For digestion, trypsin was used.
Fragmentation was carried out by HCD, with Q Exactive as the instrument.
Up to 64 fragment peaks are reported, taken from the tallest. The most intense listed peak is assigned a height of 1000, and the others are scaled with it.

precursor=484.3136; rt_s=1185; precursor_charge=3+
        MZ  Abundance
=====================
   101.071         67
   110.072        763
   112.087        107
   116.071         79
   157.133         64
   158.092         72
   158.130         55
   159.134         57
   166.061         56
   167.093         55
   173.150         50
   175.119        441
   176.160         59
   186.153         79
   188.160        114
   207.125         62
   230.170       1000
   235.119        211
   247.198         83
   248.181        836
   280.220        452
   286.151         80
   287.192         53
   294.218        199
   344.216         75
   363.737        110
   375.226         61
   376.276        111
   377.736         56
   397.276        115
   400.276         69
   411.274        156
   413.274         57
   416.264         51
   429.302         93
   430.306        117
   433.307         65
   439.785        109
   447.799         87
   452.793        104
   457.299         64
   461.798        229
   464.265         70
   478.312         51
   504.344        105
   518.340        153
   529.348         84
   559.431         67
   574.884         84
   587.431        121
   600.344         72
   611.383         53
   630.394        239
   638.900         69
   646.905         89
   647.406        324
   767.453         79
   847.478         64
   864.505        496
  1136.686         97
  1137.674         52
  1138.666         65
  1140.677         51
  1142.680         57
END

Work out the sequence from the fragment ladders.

For precursor m/z 484.3136 and charge 3+: neutral mass 1449.919 Da.

y series, C-terminal end first, starting from the mass of water plus a proton (19.018):
y1 175.119: +156.101 = R
y3 416.264: +241.145 = a gap consistent with L/I + Q
y4 529.348: +113.084 = L/I
y5 630.394: +101.046 = T
y6 767.453: +137.059 = H
y7 864.505: +97.052 = P
Remainder from the last y ion to MH+: 586.42 = K(+229.16) with the terminal +229.16

Putting the steps together: [TMT6plex]-K[TMT6plex]PHTL{241.145}R. This is not a full sequence. L stands for leucine or isoleucine, which have the same mass.

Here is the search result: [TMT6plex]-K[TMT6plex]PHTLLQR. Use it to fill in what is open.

- LQ: calculated 241.143, observed 241.145
Whole peptide: calculated 1449.919 Da, measured 1449.919.

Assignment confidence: firm, 99%
Labelled peaks: 101.071: Imm-Q; 110.072: Imm-H; 112.087: Imm-R-NH3; 158.092: y1-NH3; 175.119: y1; 230.170: cleaved tag; 286.151: y2-NH3; 294.218: b1++; 375.226: y6-H2O++; 411.274: b3++; 416.264: y3; 452.793: b4-H2O++; 461.798: b4++; 478.312: prec-H2O+++; 518.340: b5++; 529.348: y4; 559.431: a1; 574.884: b6++; 587.431: b1; 630.394: y5; 767.453: y6; 847.478: y7-NH3; 864.505: y7